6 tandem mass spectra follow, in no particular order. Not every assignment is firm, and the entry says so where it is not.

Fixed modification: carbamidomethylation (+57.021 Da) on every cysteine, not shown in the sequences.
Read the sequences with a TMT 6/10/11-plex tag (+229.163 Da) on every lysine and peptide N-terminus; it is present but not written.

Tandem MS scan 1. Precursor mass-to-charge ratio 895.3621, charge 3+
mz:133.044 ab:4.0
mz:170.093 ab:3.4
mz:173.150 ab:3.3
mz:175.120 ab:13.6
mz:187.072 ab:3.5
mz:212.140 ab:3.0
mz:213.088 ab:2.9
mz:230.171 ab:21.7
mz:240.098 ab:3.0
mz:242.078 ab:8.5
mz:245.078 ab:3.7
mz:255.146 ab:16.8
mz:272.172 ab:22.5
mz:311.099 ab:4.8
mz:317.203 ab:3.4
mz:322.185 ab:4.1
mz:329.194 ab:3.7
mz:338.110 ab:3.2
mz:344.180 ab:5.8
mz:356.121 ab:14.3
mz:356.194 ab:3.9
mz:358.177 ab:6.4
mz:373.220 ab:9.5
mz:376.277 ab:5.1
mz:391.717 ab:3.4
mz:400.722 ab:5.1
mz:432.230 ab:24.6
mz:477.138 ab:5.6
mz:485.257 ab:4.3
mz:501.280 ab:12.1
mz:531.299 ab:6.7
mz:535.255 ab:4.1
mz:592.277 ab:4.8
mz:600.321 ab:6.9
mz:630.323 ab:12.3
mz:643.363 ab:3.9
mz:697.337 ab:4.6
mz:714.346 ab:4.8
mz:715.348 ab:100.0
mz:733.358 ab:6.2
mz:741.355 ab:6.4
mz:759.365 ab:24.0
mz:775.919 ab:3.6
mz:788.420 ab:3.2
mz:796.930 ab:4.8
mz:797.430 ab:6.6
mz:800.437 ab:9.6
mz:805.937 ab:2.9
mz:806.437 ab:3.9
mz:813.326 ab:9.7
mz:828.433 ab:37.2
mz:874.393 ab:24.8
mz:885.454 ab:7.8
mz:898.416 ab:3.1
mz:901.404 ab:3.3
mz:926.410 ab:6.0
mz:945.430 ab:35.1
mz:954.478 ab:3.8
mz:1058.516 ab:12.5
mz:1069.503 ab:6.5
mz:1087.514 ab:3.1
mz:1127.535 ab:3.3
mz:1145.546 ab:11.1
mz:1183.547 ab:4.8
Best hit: SDVS[+79.9663]DIGS[+79.9663]DNCSLADEEQTPR
ID confidence: possible, 55%
Could also be: SDVS[+79.9663]DIGSDNCS[+79.9663]LADEEQTPR [possible, 40%]
The doubt is over which residue is modified.
Protein: Brefeldin A-inhibited guanine nucleotide-exchange protein 3 (Arfgef3, Q3UGY8)
Measured neutral mass: 2683.064 Da
Peak labels for the first candidate:
175.120,y1
272.172,y2
373.220,y3
501.280,y4
630.323,y5
759.365,y6
874.393,y7
945.430,y8
1058.516,y9
1145.546,y10
317.203,b1
432.230,b2
531.299,b3
813.326,b5
926.410,b6
255.146,y2-NH3
356.194,y3-NH3
741.355,y6-H2O
1127.535,y10-H2O
600.321,b4-H3PO4
715.348,b5-H3PO4
828.433,b6-H3PO4
885.454,b7-H3PO4
898.416,a6
187.072,internal AD
245.078,internal DE
338.110,internal IGS[+79.9663]
477.138,internal DNCS
133.044,imm. C(cam)
230.171,cleaved tag

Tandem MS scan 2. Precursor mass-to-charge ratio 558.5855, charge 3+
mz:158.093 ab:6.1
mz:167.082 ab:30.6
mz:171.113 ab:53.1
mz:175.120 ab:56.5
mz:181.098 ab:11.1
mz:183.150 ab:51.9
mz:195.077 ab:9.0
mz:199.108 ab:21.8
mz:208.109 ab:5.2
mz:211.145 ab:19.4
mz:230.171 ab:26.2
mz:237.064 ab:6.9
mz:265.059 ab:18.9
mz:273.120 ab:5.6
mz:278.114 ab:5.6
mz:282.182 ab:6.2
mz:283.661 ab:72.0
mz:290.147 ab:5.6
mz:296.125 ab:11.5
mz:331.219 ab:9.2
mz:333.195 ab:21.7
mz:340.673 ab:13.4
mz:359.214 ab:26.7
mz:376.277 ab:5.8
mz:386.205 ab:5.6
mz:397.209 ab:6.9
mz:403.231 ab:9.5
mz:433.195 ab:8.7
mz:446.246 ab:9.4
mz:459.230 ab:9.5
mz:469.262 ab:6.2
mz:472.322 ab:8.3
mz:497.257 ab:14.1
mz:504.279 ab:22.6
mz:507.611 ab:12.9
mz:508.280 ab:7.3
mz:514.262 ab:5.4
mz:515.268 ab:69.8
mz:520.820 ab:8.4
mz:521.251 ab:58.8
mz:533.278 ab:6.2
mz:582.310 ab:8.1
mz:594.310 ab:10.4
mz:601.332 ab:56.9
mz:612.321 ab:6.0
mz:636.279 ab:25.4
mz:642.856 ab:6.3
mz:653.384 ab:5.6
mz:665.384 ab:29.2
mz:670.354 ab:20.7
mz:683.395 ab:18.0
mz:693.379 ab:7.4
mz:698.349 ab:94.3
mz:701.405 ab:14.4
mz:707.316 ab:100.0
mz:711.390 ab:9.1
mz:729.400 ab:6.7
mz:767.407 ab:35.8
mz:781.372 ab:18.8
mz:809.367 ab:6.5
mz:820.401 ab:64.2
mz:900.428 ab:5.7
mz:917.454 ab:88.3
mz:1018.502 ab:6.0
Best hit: ESS[+79.9663]PVPS[+79.9663]PTLDR
ID confidence: confident, 98%
Modified residues: phosphorylation on S3 and phosphorylation on S7
Intensity explained: 29%
Protein: Spectrin beta chain, non-erythrocytic 1 (Sptbn1, Q62261)
Measured neutral mass: 1672.735 Da
Order not shown by the fragments: S3-V5, P6-S7
Peak labels:
175.120,y1
290.147,y2
403.231,y3
504.279,y4
601.332,y5
433.195,y7++
359.214,b1
446.246,b2
809.367,b5
158.093,y1-NH3
273.120,y2-NH3
386.205,y3-NH3
670.354,y6-H3PO4
767.407,y7-H3PO4
515.268,b3-H3PO4
612.321,b4-H3PO4
711.390,b5-H3PO4
331.219,a1
781.372,a5
230.171,cleaved tag

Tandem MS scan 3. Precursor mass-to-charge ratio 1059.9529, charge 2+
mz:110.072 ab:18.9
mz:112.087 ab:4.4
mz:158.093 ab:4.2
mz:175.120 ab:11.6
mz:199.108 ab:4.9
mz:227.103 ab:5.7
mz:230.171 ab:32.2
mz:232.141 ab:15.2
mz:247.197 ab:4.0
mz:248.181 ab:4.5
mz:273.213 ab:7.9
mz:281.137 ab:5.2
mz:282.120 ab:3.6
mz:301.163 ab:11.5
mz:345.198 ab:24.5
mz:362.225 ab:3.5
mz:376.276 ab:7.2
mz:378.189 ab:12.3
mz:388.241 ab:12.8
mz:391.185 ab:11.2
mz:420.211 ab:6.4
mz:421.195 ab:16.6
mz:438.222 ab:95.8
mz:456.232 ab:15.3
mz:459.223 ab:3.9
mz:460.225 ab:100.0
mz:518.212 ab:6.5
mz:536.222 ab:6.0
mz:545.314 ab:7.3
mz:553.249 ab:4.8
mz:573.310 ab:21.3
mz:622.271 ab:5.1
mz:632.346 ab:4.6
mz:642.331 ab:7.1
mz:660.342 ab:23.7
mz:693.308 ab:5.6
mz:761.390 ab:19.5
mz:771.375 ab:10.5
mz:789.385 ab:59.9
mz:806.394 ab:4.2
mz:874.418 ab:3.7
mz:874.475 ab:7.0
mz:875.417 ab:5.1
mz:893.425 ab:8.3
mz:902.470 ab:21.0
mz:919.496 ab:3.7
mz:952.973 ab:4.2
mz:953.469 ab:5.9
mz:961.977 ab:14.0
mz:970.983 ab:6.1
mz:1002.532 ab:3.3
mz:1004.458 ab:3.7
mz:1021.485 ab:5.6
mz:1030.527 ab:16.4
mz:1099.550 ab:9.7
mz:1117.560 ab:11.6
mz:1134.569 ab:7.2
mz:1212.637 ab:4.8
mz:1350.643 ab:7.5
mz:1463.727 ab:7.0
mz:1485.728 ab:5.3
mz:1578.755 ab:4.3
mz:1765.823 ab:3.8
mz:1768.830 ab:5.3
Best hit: DDISEIQSLAS[+79.9663]DHS[+79.9663]GR
ID confidence: probable, 95%
Modified residues: phosphorylation on S11 and phosphorylation on S14
Intensity explained: 69%
Protein: Tight junction protein 1 (Tjp1, P39447)
Measured neutral mass: 2117.891 Da
Order not shown by the fragments: L9-S14
Peak labels:
175.120,y1
232.141,y2
345.198,b1
460.225,b2
573.310,b3
660.342,b4
789.385,b5
902.470,b6
1030.527,b7
1117.560,b8
158.093,y1-NH3
301.163,y3-H3PO4
438.222,y4-H3PO4
553.249,y5-H3PO4
642.331,b4-H2O
771.375,b5-H2O
1099.550,b8-H2O
1212.637,b9-H2O
1485.728,b12-H3PO4
545.314,a3
632.346,a4
761.390,a5
874.475,a6
1002.532,a7
110.072,imm. H
112.087,imm. R-NH3
230.171,cleaved tag

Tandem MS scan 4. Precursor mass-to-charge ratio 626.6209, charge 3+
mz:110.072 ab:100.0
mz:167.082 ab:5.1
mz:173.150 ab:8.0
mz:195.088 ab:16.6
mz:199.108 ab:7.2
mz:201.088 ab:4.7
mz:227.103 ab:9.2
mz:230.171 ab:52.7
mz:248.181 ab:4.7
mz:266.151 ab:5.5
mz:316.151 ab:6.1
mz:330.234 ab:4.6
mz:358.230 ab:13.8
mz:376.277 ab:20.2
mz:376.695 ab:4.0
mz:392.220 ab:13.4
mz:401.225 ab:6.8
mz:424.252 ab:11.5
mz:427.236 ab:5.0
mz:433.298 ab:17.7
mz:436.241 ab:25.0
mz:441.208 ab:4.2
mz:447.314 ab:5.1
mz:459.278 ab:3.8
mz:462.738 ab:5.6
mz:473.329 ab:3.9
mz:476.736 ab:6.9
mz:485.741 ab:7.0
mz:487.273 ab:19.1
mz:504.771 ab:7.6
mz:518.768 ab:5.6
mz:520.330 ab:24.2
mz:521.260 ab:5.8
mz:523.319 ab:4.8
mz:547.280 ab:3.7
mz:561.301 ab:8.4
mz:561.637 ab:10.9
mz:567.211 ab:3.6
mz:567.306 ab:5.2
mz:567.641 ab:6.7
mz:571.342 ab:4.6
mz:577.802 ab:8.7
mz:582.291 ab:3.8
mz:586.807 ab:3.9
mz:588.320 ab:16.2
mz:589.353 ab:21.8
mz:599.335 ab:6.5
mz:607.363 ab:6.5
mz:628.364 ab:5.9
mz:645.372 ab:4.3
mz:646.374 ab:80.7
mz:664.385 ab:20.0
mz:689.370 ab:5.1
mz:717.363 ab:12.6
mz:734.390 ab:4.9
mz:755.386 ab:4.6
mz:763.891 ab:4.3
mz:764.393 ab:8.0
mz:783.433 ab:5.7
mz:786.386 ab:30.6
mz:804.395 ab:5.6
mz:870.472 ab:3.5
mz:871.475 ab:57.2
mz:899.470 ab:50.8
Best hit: QETES[+79.9663]LHGS[+79.9663]SGK
ID confidence: probable, 95%
Modified residues: phosphorylation on S5 and phosphorylation on S9
Intensity explained: 61%
Protein: Exocyst complex component 1 (Exoc1, Q8R3S6)
Measured neutral mass: 1876.841 Da
Order not shown by the fragments: S5-L6, H7-S9
Peak labels:
376.277,y1
433.298,y2
520.330,y3
441.208,y6++
358.230,b1
487.273,b2
588.320,b3
717.363,b4
589.353,y4-H3PO4
646.374,y5-H3PO4
783.433,y6-H3PO4
392.220,y6-H3PO4++
786.386,b5-H3PO4
899.470,b6-H3PO4
518.768,b7-H3PO4++
547.280,b8-H3PO4++
330.234,a1
459.278,a2
689.370,a4
195.088,internal HG
110.072,imm. H
230.171,cleaved tag

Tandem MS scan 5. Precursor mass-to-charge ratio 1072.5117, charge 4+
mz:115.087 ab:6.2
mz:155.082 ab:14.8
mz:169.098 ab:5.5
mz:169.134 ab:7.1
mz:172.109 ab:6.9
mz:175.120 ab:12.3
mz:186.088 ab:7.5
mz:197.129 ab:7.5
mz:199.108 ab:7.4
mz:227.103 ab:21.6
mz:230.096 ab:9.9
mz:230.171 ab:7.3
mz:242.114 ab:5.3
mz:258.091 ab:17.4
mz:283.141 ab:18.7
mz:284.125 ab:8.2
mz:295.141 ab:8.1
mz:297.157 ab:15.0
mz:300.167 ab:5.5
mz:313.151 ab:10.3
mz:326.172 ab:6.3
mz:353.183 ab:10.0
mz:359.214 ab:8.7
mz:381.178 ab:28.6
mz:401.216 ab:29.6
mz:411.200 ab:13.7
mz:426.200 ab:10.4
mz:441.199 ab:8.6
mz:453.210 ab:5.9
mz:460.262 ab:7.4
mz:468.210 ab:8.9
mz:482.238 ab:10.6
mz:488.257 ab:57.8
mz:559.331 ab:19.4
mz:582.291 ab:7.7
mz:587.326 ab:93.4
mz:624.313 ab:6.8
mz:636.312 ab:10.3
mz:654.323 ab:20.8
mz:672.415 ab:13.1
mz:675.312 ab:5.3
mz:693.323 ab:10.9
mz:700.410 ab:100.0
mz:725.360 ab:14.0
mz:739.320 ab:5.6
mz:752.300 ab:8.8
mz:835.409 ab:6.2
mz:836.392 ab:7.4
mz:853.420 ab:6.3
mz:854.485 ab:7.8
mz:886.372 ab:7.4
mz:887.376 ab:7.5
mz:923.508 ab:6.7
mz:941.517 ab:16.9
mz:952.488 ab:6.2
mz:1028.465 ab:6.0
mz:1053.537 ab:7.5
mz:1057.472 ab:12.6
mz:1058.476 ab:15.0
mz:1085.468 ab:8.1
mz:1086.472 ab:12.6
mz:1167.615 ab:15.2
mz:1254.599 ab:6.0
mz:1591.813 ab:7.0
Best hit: unknown
Measured neutral mass: 4286.018 Da

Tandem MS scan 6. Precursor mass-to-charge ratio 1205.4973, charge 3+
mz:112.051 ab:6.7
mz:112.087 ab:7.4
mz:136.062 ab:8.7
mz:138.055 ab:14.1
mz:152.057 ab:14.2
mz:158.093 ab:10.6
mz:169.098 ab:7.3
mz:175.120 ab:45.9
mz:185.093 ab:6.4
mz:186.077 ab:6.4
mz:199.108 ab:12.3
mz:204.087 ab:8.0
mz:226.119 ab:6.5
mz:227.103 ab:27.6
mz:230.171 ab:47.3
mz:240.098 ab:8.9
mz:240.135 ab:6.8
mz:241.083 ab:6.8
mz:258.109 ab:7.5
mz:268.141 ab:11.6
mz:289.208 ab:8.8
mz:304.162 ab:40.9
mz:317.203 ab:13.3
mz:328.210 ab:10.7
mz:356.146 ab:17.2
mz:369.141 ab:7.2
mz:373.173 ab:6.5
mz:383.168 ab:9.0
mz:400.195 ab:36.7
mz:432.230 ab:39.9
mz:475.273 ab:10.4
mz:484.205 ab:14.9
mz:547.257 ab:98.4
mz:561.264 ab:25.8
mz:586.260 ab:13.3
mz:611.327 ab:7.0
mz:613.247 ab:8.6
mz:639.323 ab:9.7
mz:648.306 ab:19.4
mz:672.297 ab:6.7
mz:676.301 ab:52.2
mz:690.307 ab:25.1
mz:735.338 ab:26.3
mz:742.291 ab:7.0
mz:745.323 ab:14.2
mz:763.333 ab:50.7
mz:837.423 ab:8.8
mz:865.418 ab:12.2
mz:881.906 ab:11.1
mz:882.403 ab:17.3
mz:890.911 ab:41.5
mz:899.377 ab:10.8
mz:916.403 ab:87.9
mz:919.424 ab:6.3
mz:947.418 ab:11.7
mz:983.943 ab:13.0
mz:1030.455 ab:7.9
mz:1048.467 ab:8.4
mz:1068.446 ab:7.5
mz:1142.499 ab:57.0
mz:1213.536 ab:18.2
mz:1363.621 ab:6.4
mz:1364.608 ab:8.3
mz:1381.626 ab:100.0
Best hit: SDDESPSTSS[+79.9663]GSSDADQRDPAAPEPEEQEER
ID confidence: unlikely, 30%
Could also be: SDDESPSTS[+79.9663]SGSSDADQRDPAAPEPEEQEER [unlikely, 25%]; SDDESPSTSSGS[+79.9663]SDADQRDPAAPEPEEQEER [unlikely, 20%]; SDDESPSTSSGSS[+79.9663]DADQRDPAAPEPEEQEER [unlikely, 20%]
The doubt is over which residue is modified.
Protein: Ubiquitin-conjugating enzyme E2 E3 (Ube2e3, P52483)
Measured neutral mass: 3613.470 Da
Peak labels for the first candidate:
175.120,y1
304.162,y2
561.264,y4
690.307,y5
916.403,y7
1142.499,y9
1213.536,y10
1381.626,y12
890.911,y15++
983.943,y17++
317.203,b1
432.230,b2
547.257,b3
676.301,b4
763.333,b5
947.418,b7
1048.467,b8
158.093,y1-NH3
672.297,y5-H2O
899.377,y7-NH3
1363.621,y12-H2O
1364.608,y12-NH3
881.906,y15-H2O++
882.403,y15-NH3++
745.323,b5-H2O
1030.455,b8-H2O
1068.446,b19-H3PO4++
289.208,a1
648.306,a4
735.338,a5
919.424,a7
169.098,internal PA
185.093,internal SP
199.108,internal PE-CO
227.103,internal PE
240.098,internal EQ-H2O
240.135,internal PAA
258.109,internal EQ
356.146,internal EPE
373.173,internal SPST
400.195,internal DQR
484.205,internal PEEQ
613.247,internal PEEQE
742.291,internal PEEQEE
112.087,imm. R-NH3
230.171,cleaved tag

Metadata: Sample origin: Mus musculus.